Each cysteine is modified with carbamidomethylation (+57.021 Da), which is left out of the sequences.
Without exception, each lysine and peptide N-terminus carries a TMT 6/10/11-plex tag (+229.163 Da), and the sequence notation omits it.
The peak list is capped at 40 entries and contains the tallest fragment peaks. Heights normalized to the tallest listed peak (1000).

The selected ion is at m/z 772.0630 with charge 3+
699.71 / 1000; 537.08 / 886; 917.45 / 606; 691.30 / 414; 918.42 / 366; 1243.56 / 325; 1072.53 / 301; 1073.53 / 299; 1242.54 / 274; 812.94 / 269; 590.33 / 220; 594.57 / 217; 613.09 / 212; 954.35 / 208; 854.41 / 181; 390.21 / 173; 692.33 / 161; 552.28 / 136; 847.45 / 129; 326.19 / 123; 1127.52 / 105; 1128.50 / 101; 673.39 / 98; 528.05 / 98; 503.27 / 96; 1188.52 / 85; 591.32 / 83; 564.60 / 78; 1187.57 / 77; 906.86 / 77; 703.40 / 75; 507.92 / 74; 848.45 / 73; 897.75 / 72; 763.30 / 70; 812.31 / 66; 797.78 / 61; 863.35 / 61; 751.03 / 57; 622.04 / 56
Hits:
* SDTGTPEPLDPQGSLSLSQR: 90%
Molecular formula: C94[13C]4H161N26[15N]O37
Theoretical neutral mass: 2313.1651 Da
Mass error: +0.9 ppm
Bonds covered: 9 of 19
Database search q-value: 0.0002
From protein: Rho GTPase-activating protein 9 (ARHGAP9, Q9BRR9)
Location: 279-298
Protein's organism: Homo sapiens
Precursor neutral mass: 2313.167 Da
Peak assignments:
699.71 / 1000 y13++; 537.08 / 886 y10++; 917.45 / 606 b7+; 691.30 / 414 b5+; 918.42 / 366 b7+ isotope; 1243.56 / 325 none; 1072.53 / 301 y10+; 1073.53 / 299 none; 1242.54 / 274 b10+; 812.94 / 269 none; 590.33 / 220 y5+ or b4+; 594.57 / 217 y11++; 613.09 / 212 none; 954.35 / 208 none; 854.41 / 181 none; 390.21 / 173 y3+; 692.33 / 161 b5+ isotope; 552.28 / 136 none; 847.45 / 129 y8+; 326.19 / 123 none; 1127.52 / 105 b9+; 1128.50 / 101 none; 673.39 / 98 b5-H2O+; 528.05 / 98 none; 503.27 / 96 y4+; 1188.52 / 85 none; 591.32 / 83 none; 564.60 / 78 none; 1187.57 / 77 y11+; 906.86 / 77 none; 703.40 / 75 y6+; 507.92 / 74 b8++; 848.45 / 73 y8+ isotope; 897.75 / 72 none; 763.30 / 70 none; 812.31 / 66 y15++; 797.78 / 61 none; 863.35 / 61 none; 751.03 / 57 none; 622.04 / 56 b10++

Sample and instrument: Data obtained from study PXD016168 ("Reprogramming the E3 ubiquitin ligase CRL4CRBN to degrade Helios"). The specimen is from Homo sapiens. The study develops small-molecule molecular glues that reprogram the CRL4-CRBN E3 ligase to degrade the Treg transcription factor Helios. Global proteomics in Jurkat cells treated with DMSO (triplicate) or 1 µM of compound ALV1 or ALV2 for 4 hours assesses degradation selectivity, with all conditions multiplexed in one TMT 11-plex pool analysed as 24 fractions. Sample conditions: run type: fraction series; strain: Jurkat; material: cells; health: T-cell acute lymphoblastic leukemia cell line; time: 4 hours; tmt channels: vehicle (DMSO) x3, ALV1 1 µM, ALV2 1 µM; fraction: 1. Peptides were generated by digestion with trypsin. Mass spectrometer Orbitrap Fusion Lumos, fragmentation CID. Fragment m/z values are accurate only to about 0.5.